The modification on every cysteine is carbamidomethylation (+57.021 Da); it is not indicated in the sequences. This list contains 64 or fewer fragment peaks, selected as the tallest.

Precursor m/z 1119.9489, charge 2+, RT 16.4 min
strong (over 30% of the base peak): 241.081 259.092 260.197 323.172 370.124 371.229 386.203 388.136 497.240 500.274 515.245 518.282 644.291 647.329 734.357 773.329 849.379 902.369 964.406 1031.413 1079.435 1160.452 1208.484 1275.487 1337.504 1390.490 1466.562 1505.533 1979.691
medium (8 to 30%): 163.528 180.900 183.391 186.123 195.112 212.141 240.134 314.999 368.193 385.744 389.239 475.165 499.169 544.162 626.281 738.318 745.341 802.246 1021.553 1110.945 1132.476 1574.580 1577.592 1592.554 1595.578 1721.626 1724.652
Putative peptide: KGAEEEEEEEDDDSEEEIK (prob. 0.99)
Elemental formula: C88H135N21O47; Precursor mass error: +0.6 ppm; Cleavages seen: 15 of 18; From protein: Dematin (Dmtn, Q9WV69); Protein positions: 213-231; Species: Mus musculus; Neutral mass: 2237.883 Da; Residues whose order the peaks leave open: K1-G2, A3-E4, I18-K19
Matched peaks: 186.123 = b2 | 240.134 = b3-NH3 | 241.081 = internal EE-H2O | 259.092 = internal EE | 260.197 = y2 | 368.193 = b4-H2O | 370.124 = internal EEE-H2O | 371.229 = y3-H2O | 386.203 = b4 | 388.136 = internal EEE | 389.239 = y3 | 475.165 = internal SEEE | 497.240 = b5-H2O | 500.274 = y4-H2O | 515.245 = b5 | 518.282 = y4 | 626.281 = b6-H2O | 644.291 = b6 | 647.329 = y5 | 734.357 = y6 | 773.329 = b7 | 849.379 = y7 | 902.369 = b8 | 964.406 = y8 | 1031.413 = b9 | 1079.435 = y9 | 1110.945 = precursor-H2O^2 | 1160.452 = b10 | 1208.484 = y10 | 1275.487 = b11 | 1337.504 = y11 | 1390.490 = b12 | 1466.562 = y12 | 1505.533 = b13 | 1574.580 = b14-H2O | 1577.592 = y13-H2O | 1592.554 = b14 | 1595.578 = y13 | 1721.626 = b15 | 1724.652 = y14 | 1979.691 = b17

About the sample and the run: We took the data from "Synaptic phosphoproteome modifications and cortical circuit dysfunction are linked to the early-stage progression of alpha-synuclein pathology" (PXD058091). The origin of the sample is Mus musculus. Conditions of this sample: strain: C57; material: sensorimotor cortex homogenate; treatment: alpha-synuclein preformed fibrils; time: 3 months post-injection; extract: phosphopeptide enrichment (PolyMAC). The enzyme used for digestion was trypsin. MS instrument: Orbitrap Fusion Lumos | fragmentation: HCD.